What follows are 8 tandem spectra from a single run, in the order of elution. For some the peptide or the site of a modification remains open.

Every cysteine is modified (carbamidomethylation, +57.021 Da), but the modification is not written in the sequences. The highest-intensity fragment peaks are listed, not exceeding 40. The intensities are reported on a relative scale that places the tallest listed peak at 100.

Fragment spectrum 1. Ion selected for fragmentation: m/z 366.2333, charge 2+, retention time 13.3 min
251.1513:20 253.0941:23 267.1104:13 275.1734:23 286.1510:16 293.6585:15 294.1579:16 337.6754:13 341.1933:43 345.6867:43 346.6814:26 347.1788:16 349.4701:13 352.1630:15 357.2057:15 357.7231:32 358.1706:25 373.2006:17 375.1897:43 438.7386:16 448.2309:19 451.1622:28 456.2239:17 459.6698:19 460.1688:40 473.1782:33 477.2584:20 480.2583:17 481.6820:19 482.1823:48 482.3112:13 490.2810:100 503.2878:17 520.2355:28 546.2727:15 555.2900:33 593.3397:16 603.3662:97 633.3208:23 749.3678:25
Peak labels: -
Peptide: none found

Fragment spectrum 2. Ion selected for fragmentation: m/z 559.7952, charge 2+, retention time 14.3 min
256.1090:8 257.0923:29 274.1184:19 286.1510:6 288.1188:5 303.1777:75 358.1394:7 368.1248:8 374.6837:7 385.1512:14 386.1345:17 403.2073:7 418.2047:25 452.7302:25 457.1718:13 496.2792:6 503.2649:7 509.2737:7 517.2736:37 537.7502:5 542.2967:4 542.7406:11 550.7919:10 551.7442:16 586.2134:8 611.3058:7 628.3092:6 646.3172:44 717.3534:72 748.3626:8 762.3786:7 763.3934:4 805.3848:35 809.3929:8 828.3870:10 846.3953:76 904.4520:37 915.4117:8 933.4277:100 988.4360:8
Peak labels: -
Peptide: no confident match
A peptide near this m/z would explain some peaks: WSEAEVDQR, charge 2, m/z 560.26; its peaks: b2 274.1184, y2 303.1777, y3 418.2047, y4 517.2736, y5 646.3172, y6 717.3534, y7 846.3953, y8 933.4277

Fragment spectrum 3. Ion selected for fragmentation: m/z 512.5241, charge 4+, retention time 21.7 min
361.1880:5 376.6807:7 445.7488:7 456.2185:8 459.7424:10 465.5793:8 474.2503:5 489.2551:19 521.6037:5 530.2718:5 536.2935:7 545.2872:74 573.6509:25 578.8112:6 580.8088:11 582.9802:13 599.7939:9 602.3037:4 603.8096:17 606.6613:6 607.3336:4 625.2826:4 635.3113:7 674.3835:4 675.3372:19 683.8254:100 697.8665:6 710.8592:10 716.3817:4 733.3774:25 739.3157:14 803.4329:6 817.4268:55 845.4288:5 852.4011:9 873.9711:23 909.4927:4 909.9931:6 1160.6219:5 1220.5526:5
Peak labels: -
Peptide: not identified

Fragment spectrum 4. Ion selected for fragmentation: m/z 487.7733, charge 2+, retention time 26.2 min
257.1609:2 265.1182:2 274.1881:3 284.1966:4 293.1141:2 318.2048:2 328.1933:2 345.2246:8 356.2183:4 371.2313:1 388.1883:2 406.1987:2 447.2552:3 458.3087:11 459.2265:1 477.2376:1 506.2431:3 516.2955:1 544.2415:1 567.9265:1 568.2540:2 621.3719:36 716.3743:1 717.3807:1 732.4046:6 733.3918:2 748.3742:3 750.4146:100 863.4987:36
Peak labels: -
Peptide: none found

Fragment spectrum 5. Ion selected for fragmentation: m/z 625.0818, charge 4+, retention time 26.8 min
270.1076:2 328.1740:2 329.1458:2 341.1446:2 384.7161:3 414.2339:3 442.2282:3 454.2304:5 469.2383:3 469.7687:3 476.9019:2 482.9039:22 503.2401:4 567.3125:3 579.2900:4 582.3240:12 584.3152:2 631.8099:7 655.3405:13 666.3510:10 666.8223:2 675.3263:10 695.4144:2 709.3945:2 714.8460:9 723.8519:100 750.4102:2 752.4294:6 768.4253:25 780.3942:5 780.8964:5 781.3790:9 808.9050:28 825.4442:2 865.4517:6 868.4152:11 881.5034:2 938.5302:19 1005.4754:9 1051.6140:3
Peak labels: -
Peptide: unidentified

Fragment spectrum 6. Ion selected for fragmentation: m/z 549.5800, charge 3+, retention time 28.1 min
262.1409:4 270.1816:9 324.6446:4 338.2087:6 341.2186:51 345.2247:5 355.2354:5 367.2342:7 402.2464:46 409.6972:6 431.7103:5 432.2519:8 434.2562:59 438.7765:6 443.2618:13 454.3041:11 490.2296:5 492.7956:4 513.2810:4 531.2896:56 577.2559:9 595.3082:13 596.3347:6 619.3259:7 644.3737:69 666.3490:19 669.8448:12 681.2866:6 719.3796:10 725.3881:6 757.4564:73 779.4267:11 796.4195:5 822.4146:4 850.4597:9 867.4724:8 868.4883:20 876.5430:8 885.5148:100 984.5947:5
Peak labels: -
Peptide: unknown
A peptide near this m/z would explain some peaks: LVQLLEGGLR, charge 2, m/z 549.34; its peaks: b3 341.2186, y3 345.2247, y4 402.2464, b4 454.3041, y5 531.2896, y6 644.3737, y7 757.4564, y8 885.5148

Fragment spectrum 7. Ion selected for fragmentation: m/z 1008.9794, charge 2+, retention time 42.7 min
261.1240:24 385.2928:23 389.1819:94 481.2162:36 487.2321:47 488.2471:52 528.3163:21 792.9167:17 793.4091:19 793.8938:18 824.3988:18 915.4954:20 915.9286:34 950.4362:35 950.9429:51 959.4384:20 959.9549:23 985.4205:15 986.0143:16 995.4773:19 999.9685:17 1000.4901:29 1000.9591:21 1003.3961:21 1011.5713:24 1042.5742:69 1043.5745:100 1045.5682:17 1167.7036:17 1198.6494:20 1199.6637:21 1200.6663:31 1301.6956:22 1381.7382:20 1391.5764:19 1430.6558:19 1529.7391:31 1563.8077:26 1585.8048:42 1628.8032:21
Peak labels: -
Peptide: unidentified

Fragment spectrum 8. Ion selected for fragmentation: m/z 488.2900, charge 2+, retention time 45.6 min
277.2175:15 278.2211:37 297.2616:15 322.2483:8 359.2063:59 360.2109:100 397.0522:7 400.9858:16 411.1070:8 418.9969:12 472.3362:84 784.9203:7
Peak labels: -
Peptide: unknown

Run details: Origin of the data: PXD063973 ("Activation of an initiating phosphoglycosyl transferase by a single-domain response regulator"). The sample material stems from Myxococcus xanthus DK 1622. The digest was prepared with trypsin. Fragmentation by HCD; spectra measured on Orbitrap Exploris 480.